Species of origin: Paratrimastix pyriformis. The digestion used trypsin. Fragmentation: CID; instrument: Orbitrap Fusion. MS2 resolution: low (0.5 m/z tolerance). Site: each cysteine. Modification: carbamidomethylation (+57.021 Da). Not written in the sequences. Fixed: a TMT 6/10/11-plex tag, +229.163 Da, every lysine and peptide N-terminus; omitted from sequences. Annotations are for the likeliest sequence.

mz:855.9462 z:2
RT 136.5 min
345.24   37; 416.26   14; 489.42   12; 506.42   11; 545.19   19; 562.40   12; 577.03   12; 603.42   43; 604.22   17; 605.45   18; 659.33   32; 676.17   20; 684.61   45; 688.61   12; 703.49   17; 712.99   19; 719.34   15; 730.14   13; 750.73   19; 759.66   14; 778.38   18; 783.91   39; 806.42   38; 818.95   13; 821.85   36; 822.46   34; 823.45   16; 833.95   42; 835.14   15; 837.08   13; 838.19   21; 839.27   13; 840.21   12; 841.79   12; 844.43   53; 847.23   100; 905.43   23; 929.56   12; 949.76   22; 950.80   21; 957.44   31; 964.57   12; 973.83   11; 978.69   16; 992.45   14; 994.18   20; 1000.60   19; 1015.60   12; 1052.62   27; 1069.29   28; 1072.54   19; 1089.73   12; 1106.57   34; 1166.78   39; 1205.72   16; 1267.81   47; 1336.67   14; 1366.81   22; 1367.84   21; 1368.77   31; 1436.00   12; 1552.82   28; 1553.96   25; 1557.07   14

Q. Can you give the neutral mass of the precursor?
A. Mass (neutral) 1709.878 Da, computed as (m/z − 1.00728) × 2.

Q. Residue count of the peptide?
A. Length: 12 residues.

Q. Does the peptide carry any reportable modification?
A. No reportable modification.

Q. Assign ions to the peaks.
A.
y_4+ 506.42
y_5+ +V 605.45
y_6+ +N 719.34
y_7+ +W 905.43
y_8+ +F 1052.62
y_9+ +N 1166.78
y_10+ +T 1267.81
y_11+ +V 1366.81
b_1+ +D 345.24
b_3+ +VT 545.19
b_4+ +N 659.33
b_5+ +F 806.42
b_6+ +W 992.45
b_7+ +N 1106.57
b_8+ +V 1205.72
b_9+ +M 1336.67
a_2+ 416.26
a_5+ 778.38
precursor-H2O++ 847.23
y_11+ M+1 1367.84

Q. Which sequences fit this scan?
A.
* DVTNFWNVMVTR, probability 0.99